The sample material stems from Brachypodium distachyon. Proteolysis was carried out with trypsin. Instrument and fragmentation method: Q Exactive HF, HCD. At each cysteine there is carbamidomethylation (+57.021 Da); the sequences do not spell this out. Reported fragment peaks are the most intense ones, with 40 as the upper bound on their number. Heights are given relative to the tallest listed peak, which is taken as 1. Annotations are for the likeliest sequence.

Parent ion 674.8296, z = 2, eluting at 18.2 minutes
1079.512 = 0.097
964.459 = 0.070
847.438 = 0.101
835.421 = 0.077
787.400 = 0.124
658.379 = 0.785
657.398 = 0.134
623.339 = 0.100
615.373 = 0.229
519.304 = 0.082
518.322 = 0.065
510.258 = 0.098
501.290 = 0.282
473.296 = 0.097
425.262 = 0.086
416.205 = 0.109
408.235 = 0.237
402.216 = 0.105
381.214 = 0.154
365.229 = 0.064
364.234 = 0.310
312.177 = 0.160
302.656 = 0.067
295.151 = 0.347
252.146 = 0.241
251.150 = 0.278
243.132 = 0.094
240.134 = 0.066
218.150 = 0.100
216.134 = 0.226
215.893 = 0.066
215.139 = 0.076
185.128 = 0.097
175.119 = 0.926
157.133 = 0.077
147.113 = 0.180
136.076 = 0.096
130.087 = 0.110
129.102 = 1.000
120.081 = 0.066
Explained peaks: y1 +K = 147.113; y2 +A = 218.150; y3 +Y = 381.214; b2 +(pyro)-QK = 240.134; y1-H2O = 129.102; y1-NH3 = 130.087; immonium Y = 136.076
Call: (pyro)-QKDDQWALYAK (90%)
PTMs: cyclisation to pyroglutamate on the N-terminus | Calculated mass: 1347.6459 Da | Mass error: -0.9 ppm | Intensity explained: 22% | Bond coverage: 4 of 10 | Neutral mass: 1347.645 Da